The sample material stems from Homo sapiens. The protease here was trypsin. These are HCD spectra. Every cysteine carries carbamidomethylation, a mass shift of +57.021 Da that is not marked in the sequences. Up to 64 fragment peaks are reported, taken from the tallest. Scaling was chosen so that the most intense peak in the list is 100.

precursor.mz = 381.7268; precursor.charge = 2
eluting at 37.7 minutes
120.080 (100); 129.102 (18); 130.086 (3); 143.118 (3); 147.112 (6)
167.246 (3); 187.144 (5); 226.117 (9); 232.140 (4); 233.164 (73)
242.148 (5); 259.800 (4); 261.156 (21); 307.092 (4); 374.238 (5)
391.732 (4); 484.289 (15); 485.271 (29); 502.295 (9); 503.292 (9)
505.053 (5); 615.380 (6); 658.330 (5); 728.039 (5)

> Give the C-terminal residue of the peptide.
K, lysine.

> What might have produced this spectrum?
1) FLQLNK (0.90)
2) FIQINK (0.05)

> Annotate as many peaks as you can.
120.080 Imm-F, 233.164 a2, 485.271 b4-NH3, 261.156 b2, 129.102 y1-H2O, 484.289 b4-H2O, 502.295 b4, 615.380 y5, 147.112 y1, 374.238 y3, 242.148 int. LQ, 130.086 y1-NH3

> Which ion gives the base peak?
The peak at m/z 120.080 comes from Imm-F, that is, the immonium ion of phenylalanine.

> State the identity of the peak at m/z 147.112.
The ion y1 gives the peak at m/z 147.112; it corresponds to the last residue (K), charge 1+.

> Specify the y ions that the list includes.
y1, y3 and y5.